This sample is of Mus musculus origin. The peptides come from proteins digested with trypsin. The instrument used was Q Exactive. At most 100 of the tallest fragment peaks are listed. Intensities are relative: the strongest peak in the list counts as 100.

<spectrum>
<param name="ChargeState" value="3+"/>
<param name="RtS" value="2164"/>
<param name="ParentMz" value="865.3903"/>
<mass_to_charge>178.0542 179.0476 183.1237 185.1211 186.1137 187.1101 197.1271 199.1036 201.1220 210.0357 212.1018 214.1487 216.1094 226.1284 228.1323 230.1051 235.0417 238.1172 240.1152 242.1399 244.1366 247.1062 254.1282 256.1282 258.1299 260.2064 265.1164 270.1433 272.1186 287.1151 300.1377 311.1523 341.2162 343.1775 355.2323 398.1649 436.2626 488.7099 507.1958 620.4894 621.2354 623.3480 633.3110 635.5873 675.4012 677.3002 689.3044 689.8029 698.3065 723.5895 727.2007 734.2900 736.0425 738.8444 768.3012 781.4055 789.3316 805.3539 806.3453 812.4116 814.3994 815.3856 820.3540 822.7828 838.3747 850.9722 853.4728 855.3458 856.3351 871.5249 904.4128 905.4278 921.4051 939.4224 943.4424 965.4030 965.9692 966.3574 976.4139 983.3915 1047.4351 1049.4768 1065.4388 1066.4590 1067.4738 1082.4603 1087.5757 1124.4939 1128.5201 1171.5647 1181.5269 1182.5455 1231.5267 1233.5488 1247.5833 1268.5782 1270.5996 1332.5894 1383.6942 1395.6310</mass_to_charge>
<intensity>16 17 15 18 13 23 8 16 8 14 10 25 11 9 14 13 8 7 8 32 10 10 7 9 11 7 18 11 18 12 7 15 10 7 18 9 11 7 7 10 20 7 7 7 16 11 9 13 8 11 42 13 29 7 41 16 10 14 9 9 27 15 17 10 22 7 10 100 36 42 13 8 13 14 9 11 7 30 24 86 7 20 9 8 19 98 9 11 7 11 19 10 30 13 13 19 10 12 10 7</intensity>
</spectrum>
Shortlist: {"EYTC(+57.02)K(+57.02)VTQGTTSVVQSFNRGDC(+57.02)": "unlikely", "E(+57.02)YTC(+57.02)KVTQGTTSVVQSFNRGDC(+57.02)": "unlikely", "(+57.02)-EYTC(+57.02)KVTQGTTSVVQSFNRGDC(+57.02)": "unlikely"}
The peaks do not settle the modification site.
Measured neutral mass: 2593.149 Da
Annotation for the leading candidate: 179.0476 (y1+), 265.1164 (a2+), 507.1958 (y4+), 621.2354 (y5+), 698.3065 (b12-H2O++), 768.3012 (y6+), 820.3540 (b6-H2O+), 838.3747 (b6+), 855.3458 (y7+), 921.4051 (b7-H2O+), 939.4224 (b7+), 966.3574 (y8-NH3+), 983.3915 (y8+), 1049.4768 (b8-H2O+), 1065.4388 (y9-NH3+), 1067.4738 (b8+), 1082.4603 (y9+), 1124.4939 (b9+), 1181.5269 (y10+)